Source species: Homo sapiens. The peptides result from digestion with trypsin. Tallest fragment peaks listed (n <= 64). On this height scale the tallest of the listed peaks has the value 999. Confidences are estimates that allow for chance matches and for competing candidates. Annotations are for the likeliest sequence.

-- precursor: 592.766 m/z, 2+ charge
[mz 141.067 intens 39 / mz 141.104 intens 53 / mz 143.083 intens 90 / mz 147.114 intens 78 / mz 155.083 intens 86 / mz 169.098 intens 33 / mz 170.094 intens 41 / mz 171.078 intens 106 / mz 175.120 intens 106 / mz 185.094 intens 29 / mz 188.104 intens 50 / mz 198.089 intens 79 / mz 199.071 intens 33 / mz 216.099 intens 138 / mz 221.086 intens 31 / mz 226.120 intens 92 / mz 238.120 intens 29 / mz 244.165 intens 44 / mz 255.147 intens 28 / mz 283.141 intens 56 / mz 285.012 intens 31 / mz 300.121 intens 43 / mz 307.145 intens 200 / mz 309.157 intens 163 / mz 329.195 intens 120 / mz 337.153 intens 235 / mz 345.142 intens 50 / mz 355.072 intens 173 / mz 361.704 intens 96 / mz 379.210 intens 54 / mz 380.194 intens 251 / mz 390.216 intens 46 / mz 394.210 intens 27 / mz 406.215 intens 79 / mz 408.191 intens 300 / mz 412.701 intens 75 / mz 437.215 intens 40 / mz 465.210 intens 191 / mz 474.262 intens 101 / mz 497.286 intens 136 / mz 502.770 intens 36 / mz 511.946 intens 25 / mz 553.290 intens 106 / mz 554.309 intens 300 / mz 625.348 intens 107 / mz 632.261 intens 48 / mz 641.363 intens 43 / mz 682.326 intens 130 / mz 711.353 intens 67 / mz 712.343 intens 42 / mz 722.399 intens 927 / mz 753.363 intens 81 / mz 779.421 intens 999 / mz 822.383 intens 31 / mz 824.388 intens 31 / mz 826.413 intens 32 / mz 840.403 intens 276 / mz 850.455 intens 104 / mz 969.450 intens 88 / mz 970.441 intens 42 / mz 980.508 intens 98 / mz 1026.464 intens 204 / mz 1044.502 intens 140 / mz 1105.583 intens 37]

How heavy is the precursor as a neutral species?
It comes to 1183.517 Da, via (m/z − 1.00728) × 2.

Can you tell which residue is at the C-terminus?
Lysine (K).

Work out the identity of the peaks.
| m/z | ion |
|---|---|
| 147.114 | y1 |
| 307.145 | y2 |
| 406.215 | y3 |
| 553.290 | y4 |
| 682.326 | y5 |
| 753.363 | y6 |
| 840.403 | y7 |
| 969.450 | y8 |
| 1026.464 | y9 |
| 216.099 | b2 |
| 345.142 | b3 |
| 632.261 | b6 |
| 822.383 | y7-H2O |
| 198.089 | b2-H2O |
| 188.104 | a2 |

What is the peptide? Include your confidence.
[Carbamidomethyl]-TGESAEFVC[Carbamidomethyl]K
Est. probability: 85%
Alternatives: none close